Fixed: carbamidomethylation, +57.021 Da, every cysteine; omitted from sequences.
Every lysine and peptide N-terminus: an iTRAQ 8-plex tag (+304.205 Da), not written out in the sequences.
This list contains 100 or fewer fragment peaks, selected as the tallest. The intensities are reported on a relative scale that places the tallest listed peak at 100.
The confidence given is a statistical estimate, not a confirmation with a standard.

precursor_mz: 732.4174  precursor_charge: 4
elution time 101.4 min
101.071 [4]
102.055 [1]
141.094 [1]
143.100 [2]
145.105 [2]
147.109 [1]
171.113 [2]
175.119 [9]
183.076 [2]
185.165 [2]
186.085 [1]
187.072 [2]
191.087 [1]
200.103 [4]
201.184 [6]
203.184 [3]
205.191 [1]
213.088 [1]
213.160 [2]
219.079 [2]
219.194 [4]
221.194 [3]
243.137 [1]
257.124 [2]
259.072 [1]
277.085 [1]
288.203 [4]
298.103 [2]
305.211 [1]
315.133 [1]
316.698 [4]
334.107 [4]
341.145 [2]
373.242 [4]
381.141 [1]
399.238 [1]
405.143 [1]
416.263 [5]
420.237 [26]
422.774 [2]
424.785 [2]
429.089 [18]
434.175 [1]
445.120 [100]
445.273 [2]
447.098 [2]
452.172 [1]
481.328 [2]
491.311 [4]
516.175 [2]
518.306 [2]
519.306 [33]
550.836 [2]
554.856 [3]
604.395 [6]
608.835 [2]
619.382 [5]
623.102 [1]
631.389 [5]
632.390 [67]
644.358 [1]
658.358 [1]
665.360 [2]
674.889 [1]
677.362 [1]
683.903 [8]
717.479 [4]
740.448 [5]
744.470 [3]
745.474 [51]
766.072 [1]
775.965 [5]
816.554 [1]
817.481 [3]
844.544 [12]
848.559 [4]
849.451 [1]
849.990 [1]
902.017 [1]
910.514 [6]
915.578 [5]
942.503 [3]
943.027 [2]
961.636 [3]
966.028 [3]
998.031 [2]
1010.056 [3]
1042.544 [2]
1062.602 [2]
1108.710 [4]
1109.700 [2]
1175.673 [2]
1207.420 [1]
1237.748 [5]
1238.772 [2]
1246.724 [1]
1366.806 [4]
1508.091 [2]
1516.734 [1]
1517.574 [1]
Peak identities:
175.119 y(1) +R
288.203 y(2) +I
416.263 y(3) +Q
848.559 y(4) +K
424.785 y(4)^2
961.636 y(5) +L
481.328 y(5)^2
1108.710 y(6) +F
554.856 y(6)^2
1237.748 y(7) +E
619.382 y(7)^2
1366.806 y(8) +E
683.903 y(8)^2
740.448 y(9)^2 +L
775.965 y(10)^2 +A
942.503 y(13)^2 +GEM[+15.9949]
420.237 b(1) +D
519.306 b(2) +V
632.390 b(3) +L
745.474 b(4) +L
844.544 b(5) +V
915.578 b(6) +A
399.238 y(3)-NH3
674.889 y(8)-H2O^2
910.514 y(13)-CH4SO^2
998.031 y(14)-NH3^2
491.311 a(2)
604.395 a(3)
717.479 a(4)
816.554 a(5)
171.113 internal-VA
185.165 internal-VL-CO
186.085 internal-QG
187.072 internal-GE
191.087 internal-M[+15.9949]A-CO
200.103 internal-AQ
213.160 internal-VL
219.079 internal-M[+15.9949]A
243.137 internal-LE
257.124 internal-AQG
259.072 internal-EM[+15.9949]-H2O
277.085 internal-EM[+15.9949]
315.133 internal-QGE
334.107 internal-GEM[+15.9949]
405.143 internal-GEM[+15.9949]A
101.071 imm(Q)
102.055 imm(E)
305.211 whole tag
1109.700 y(6) M+1
1238.772 y(7) M+1
Candidate peptides:
  DVLLVAQGEM[+15.9949]ALEEFLKQIR | 0.99
Chemical formula: C117[13C]14H220N32[15N]2O38S
Calculated monoisotopic mass: 2925.6459 Da
Cleavages seen: 17 of 19
Residues the ladder does not order: G8-M10

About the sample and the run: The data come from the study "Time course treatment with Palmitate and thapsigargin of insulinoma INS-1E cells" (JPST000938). Origin (species): Rattus rattus. The sample: material: INS-1E insulinoma cells; strain: INS-1E. Proteolysis: trypsin. Peptides were fragmented with HCD and the spectra were recorded on LTQ Orbitrap Velos.